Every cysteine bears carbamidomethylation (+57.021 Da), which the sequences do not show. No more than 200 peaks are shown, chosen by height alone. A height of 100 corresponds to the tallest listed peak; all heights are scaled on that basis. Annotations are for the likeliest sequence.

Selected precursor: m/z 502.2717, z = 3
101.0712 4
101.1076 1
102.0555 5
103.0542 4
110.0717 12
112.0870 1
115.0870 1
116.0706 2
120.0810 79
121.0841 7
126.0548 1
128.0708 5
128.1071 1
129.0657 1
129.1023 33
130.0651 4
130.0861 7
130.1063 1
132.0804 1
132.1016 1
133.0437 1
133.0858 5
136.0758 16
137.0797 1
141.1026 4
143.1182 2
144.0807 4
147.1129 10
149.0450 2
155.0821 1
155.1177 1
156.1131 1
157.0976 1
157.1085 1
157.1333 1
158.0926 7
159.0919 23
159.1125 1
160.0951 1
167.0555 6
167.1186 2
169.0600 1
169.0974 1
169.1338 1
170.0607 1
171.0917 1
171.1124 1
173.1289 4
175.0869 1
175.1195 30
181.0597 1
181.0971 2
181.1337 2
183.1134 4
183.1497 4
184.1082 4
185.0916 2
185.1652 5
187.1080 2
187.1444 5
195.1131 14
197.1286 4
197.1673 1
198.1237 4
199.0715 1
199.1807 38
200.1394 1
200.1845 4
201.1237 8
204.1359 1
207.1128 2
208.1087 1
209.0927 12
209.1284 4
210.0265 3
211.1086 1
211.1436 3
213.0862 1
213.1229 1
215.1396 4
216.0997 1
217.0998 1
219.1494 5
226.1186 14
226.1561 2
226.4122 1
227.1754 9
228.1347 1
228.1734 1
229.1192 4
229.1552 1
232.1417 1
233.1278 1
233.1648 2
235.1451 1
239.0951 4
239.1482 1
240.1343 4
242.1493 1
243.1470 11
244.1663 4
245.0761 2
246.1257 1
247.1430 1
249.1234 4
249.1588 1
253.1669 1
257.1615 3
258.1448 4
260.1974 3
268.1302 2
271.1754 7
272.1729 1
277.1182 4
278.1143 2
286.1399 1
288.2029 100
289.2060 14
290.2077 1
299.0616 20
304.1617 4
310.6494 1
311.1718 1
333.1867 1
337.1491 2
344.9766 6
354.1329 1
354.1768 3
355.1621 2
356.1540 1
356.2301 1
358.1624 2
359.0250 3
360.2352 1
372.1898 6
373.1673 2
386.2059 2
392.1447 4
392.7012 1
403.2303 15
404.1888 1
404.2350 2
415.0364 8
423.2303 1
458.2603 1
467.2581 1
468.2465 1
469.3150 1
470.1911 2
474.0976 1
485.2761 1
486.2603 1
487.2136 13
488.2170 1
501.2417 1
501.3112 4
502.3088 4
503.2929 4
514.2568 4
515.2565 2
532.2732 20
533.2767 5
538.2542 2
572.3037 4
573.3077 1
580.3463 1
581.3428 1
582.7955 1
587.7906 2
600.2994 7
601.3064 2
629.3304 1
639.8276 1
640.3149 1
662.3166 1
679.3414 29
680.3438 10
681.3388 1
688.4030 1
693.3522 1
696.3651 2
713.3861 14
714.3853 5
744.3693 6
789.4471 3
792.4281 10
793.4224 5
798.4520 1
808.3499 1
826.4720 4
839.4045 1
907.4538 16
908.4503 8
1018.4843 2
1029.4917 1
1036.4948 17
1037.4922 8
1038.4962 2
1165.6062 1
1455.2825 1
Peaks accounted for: 175.1195 (y1), 288.2029 (y2), 403.2303 (y3), 532.2732 (y4), 679.3414 (y5), 792.4281 (y6), 907.4538 (y7), 1036.4948 (y8), 582.7955 (y9(2+)), 639.8276 (y10(2+)), 696.3651 (y11(2+)), 227.1754 (b2), 469.3150 (b4), 713.3861 (b6), 826.4720 (b7), 157.1085 (y1-18), 158.0926 (y1-17), 271.1754 (y2-17), 386.2059 (y3-17), 662.3166 (y5-17), 1018.4843 (y8-18), 226.1561 (b4-18(2+)), 580.3463 (b5-18), 600.2994 (b10-18(2+)), 199.1807 (a2), 200.1394 (int IN-28), 201.1237 (int DI-28), 228.1347 (int IN), 229.1192 (int DI), 240.1343 (int KE-18), 243.1470 (int NK), 245.0761 (int ED), 249.1234 (int FE-28), 258.1448 (int KE), 277.1182 (int FE), 354.1768 (int NKE-18), 356.2301 (int INK), 358.1624 (int EDI), 372.1898 (int NKE), 392.1447 (int FED), 485.2761 (int INKE), 486.2603 (int KEDI), 487.2136 (int NKED), 101.1076 (K immonium), 102.0555 (E immonium), 112.0870 (R-17 immonium), 120.0810 (F immonium), 121.0841 (F immonium isotope), 200.1845 (a2 isotope), 289.2060 (y2 isotope), 290.2077 (y2 2nd isotope), 404.2350 (y3 isotope), 488.2170 (int NKED isotope), 533.2767 (y4 isotope), 680.3438 (y5 isotope), 714.3853 (b6 isotope), 908.4503 (y7 isotope), 1037.4922 (y8 isotope), 1038.4962 (y8 2nd isotope)
Sequences that fit:
1) LINKEDIFEDLR | 99%
PTMs: none
Calculated mass: 1503.7933 Da
Error: -0.0 ppm
Matched intensity: 56%
Protein: Dynein axonemal intermediate chain 3 (DNAI3, Q8IWG1)
Protein's organism: Homo sapiens
Neutral mass: 1503.793 Da

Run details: Species of origin: Homo sapiens. The peptides come from proteins digested with trypsin. The fragmentation method was HCD.